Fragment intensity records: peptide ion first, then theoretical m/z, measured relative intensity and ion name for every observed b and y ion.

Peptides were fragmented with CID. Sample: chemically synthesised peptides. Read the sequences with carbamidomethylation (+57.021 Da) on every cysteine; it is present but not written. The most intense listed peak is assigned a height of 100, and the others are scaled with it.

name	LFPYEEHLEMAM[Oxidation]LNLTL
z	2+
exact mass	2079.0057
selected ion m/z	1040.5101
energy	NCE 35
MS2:
346.234 | 2 "y3"
358.213 | 1 "b3"
460.277 | 7 "y4"
515.256 | 1 "b8++"
521.276 | 2 "b4"
573.361 | 13 "y5"
579.777 | 1 "b9++"
645.297 | 1 "b10++"
650.318 | 3 "b5"
651.333 | 2 "y11++"
680.816 | 5 "b11++"
720.396 | 22 "y6"
754.333 | 14 "b12++"
779.361 | 6 "b6"
780.376 | 9 "y13++"
791.433 | 31 "y7"
810.875 | 10 "b13++"
861.907 | 4 "y14++"
867.897 | 100 "b14++"
916.420 | 30 "b7"
922.474 | 28 "y8"
1029.504 | 22 "b8"
1051.516 | 4 "y9"
1158.547 | 66 "b9"
1164.600 | 4 "y10"
1289.587 | 71 "b10"
1301.659 | 6 "y11"
1360.624 | 94 "b11"
1430.702 | 8 "y12"
1507.660 | 54 "b12"
1559.744 | 7 "y13"
1620.744 | 49 "b13"
1722.808 | 1 "y14"
1734.787 | 15 "b14"
1819.860 | 8 "y15"
1847.871 | 6 "b15"
$$$$

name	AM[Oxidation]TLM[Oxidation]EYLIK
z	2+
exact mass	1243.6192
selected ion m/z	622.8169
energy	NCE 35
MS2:
219.080 | 22 "b2"
260.197 | 9 "y2"
320.127 | 9 "b3"
333.197 | 1 "y5++"
373.281 | 12 "y3"
433.212 | 6 "b4"
513.781 | 3 "y8++"
536.344 | 12 "y4"
580.247 | 8 "b5"
587.298 | 12 "y9++"
665.387 | 18 "y5"
709.290 | 6 "b6"
812.422 | 44 "y6"
872.353 | 8 "b7"
925.506 | 25 "y7"
985.437 | 14 "b8"
1026.554 | 100 "y8"
1098.521 | 33 "b9"
1173.589 | 1 "y9"
$$$$

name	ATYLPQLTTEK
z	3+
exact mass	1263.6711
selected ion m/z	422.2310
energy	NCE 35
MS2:
138.581 | 1 "y2++"
147.113 | 1 "y1"
173.092 | 100 "b2"
189.105 | 1 "y3++"
239.629 | 2 "y4++"
276.155 | 1 "y2"
296.171 | 3 "y5++"
336.155 | 17 "b3"
360.200 | 1 "y6++"
377.203 | 6 "y3"
408.727 | 36 "y7++"
449.239 | 23 "b4"
465.269 | 11 "y8++"
478.251 | 16 "y4"
546.292 | 2 "b5"
546.800 | 76 "y9++"
591.335 | 20 "y5"
597.324 | 2 "y10++"
674.351 | 7 "b6"
719.393 | 1 "y6"
787.435 | 1 "b7"
816.446 | 7 "y7"
$$$$

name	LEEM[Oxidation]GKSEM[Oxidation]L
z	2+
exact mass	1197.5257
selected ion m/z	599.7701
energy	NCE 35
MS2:
243.134 | 31 "b2"
279.137 | 16 "y2"
312.157 | 1 "y5++"
352.668 | 2 "b6++"
372.177 | 16 "b3"
396.184 | 3 "b7++"
408.180 | 3 "y3"
414.186 | 3 "y7++"
478.707 | 52 "y8++"
495.212 | 15 "y4"
519.212 | 20 "b4"
534.223 | 100 "b9++"
543.228 | 31 "y9++"
576.233 | 6 "b5"
623.307 | 6 "y5"
680.328 | 42 "y6"
704.328 | 18 "b6"
791.360 | 4 "b7"
827.364 | 31 "y7"
920.403 | 29 "b8"
956.406 | 58 "y8"
1067.438 | 4 "b9"
1085.449 | 4 "y9"
$$$$

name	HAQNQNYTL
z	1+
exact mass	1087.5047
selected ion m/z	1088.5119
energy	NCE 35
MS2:
337.162 | 4 "b3"
451.205 | 13 "b4"
510.256 | 3 "y4"
579.263 | 26 "b5"
638.314 | 2 "y5"
693.306 | 37 "b6"
752.357 | 11 "y6"
856.370 | 100 "b7"
880.416 | 18 "y7"
951.453 | 13 "y8"
957.417 | 61 "b8"
$$$$

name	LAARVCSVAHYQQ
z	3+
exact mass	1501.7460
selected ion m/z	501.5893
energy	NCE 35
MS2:
147.076 | 3 "y1"
185.128 | 9 "b2"
206.637 | 1 "b4++"
256.166 | 1 "b3"
256.171 | 1 "b5++"
275.135 | 1 "y2"
323.651 | 1 "y5++"
336.187 | 6 "b6++"
373.185 | 1 "y6++"
379.703 | 4 "b7++"
412.267 | 1 "b4"
416.701 | 1 "y7++"
429.237 | 10 "b8++"
438.198 | 1 "y3"
464.755 | 2 "b9++"
496.716 | 1 "y8++"
511.335 | 1 "b5"
533.285 | 4 "b10++"
546.251 | 1 "y9++"
575.257 | 1 "y4"
614.816 | 7 "b11++"
624.301 | 1 "y10++"
646.294 | 10 "y5"
659.820 | 32 "y11++"
671.366 | 1 "b6"
678.846 | 100 "b12++"
695.338 | 19 "y12++"
745.363 | 2 "y6"
758.398 | 2 "b7"
832.395 | 2 "y7"
857.466 | 1 "b8"
928.503 | 1 "b9"
992.425 | 1 "y8"
1065.562 | 1 "b10"
1091.494 | 1 "y9"
$$$$

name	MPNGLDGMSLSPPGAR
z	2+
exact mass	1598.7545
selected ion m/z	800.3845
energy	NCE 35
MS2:
229.101 | 1 "b2"
246.156 | 1 "y2"
303.178 | 1 "y3"
343.143 | 4 "b3"
400.165 | 10 "b4"
400.230 | 10 "y4"
458.239 | 1 "y9++"
497.283 | 100 "y5"
513.249 | 6 "b5"
544.264 | 1 "y11++"
584.315 | 51 "y6"
628.276 | 24 "b6"
629.316 | 7 "y13++"
685.297 | 5 "b7"
686.338 | 7 "y14++"
697.399 | 16 "y7"
734.864 | 38 "y15++"
784.431 | 45 "y8"
816.338 | 5 "b8"
903.370 | 3 "b9"
915.472 | 9 "y9"
972.493 | 48 "y10"
1016.454 | 10 "b10"
1087.520 | 47 "y11"
1103.486 | 22 "b11"
1200.539 | 7 "b12"
1200.604 | 7 "y12"
1257.626 | 13 "y13"
1297.592 | 1 "b13"
1354.613 | 3 "b14"
1371.669 | 7 "y14"
1425.650 | 2 "b15"
1468.721 | 1 "y15"
$$$$